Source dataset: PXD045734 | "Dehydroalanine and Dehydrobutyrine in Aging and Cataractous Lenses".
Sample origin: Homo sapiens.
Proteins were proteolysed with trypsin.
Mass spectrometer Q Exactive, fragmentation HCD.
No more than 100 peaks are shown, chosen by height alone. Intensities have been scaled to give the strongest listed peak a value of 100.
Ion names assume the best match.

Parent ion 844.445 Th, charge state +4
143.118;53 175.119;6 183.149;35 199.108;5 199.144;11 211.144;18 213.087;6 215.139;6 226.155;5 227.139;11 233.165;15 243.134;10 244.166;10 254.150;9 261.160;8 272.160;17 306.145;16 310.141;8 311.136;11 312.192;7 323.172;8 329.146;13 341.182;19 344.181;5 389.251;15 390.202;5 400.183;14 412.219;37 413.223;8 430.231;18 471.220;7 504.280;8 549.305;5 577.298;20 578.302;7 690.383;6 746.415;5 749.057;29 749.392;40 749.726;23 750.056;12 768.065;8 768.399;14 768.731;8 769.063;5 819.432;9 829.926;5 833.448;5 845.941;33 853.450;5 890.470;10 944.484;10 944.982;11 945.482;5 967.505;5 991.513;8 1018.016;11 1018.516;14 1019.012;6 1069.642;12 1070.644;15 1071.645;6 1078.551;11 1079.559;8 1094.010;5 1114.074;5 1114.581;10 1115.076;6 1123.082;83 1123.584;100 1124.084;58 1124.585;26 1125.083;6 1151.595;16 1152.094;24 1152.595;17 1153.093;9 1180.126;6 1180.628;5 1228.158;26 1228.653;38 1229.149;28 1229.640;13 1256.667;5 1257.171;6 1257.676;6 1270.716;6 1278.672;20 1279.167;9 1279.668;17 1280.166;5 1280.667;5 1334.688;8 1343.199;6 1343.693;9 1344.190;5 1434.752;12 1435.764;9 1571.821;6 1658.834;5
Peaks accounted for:
175.12: y1
389.25: y3
504.28: y4
746.42: y7
833.45: y8
890.47: y9
991.51: y10
1078.55: y11
1278.67: y13
1434.75: y15
1571.82: y16
1658.83: y17
829.93: y17++
944.48: y19++
1018.02: y20++
1123.08: y22++
749.06: y22+++
1228.16: y24++
1343.20: y26++
272.16: b2
430.23: b4
577.30: b5
690.38: b6
819.43: b7
1114.07: y22-H2O++
1114.58: y22-NH3++
254.15: b2-H2O
341.18: b3-H2O
412.22: b4-H2O
1334.69: b26-H2O++
143.12: a1
244.17: a2
549.31: a5
183.15: internal PI-CO
199.11: internal TP
211.14: internal PI
215.14: internal LT
233.17: internal FI-CO
243.13: internal IE
261.16: internal FI
306.15: internal SAF
312.19: internal TPI
344.18: internal IET
390.20: internal FIE
413.22: b4-H2O 13C
578.30: b5 13C
749.39: y22+++ 13C
749.73: y22+++ 13C2
750.06: y22+++ 13C3
944.98: y19++ 13C
945.48: y19++ 13C2
1018.52: y20++ 13C
1019.01: y20++ 13C2
1079.56: y11 13C
1115.08: y22-NH3++ 13C
1123.58: y22++ 13C
1124.08: y22++ 13C2
1124.59: y22++ 13C3
1228.65: y24++ 13C
1229.15: y24++ 13C2
1279.67: y13 13C
1280.67: y13 13C2
1343.69: y26++ 13C
1344.19: y26++ 13C2
1435.76: y15 13C
Suggested sequence: [Carbamidomethyl]-LTSAFIETPIPLFTQSHGVSLSTGSGGKDLTR - favoured
Measured neutral mass: 3373.751 Da